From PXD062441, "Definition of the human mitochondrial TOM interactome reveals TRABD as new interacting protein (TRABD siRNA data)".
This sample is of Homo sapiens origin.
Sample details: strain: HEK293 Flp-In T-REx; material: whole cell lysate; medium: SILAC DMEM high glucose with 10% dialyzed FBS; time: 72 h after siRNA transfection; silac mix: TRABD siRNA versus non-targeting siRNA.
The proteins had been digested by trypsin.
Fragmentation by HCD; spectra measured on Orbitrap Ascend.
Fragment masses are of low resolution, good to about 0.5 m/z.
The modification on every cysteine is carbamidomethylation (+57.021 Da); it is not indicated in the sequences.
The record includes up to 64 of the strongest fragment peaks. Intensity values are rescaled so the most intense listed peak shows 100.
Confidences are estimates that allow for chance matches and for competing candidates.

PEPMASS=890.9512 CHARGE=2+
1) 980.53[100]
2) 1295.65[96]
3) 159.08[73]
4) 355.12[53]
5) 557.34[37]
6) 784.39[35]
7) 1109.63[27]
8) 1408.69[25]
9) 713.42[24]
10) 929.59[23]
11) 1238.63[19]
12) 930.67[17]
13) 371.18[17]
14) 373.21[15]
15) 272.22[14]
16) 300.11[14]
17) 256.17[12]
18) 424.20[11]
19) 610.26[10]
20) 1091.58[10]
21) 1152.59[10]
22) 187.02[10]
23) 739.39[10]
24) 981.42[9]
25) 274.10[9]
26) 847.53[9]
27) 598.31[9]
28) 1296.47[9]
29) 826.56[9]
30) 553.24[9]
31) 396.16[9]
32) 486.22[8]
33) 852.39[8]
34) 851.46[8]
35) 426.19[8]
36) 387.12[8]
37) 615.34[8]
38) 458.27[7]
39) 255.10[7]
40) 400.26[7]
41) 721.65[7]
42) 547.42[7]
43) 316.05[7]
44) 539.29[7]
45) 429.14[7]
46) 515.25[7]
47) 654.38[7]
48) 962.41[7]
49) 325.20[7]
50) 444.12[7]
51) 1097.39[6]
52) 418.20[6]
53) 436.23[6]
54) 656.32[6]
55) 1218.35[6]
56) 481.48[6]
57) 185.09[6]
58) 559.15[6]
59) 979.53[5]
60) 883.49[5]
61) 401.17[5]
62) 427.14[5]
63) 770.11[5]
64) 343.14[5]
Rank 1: VSWLGEEPVAGVWSEK[Label:13C(6)15N(2)]
Posterior probability: 0.99
Next best: none in contention
Formula: C76[13C]6H121N17[15N]2O25 | Monoisotopic mass: 1779.8923 Da | Intensity explained: 57% | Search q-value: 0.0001 | Organism: Homo sapiens | Precursor neutral mass: 1779.888 Da | Stretches of unproven order: V1-S2, S14-K16
Peak assignments: 980.53 -> y9, 1295.65 -> y12, 355.12 -> b3-18, 557.34 -> y4, 784.39 -> y7, 1109.63 -> y10, 1408.69 -> y13, 713.42 -> y6, 1238.63 -> y11, 371.18 -> y3, 373.21 -> b3, 1091.58 -> y10-18, 187.02 -> b2, 981.42 -> y9 13C, 1296.47 -> y12 13C, 486.22 -> b4, 458.27 -> a4, 539.29 -> y4-18, 515.25 -> a5, 654.38 -> b6-18, 656.32 -> y5, 979.53 -> b9-18, 883.49 -> y8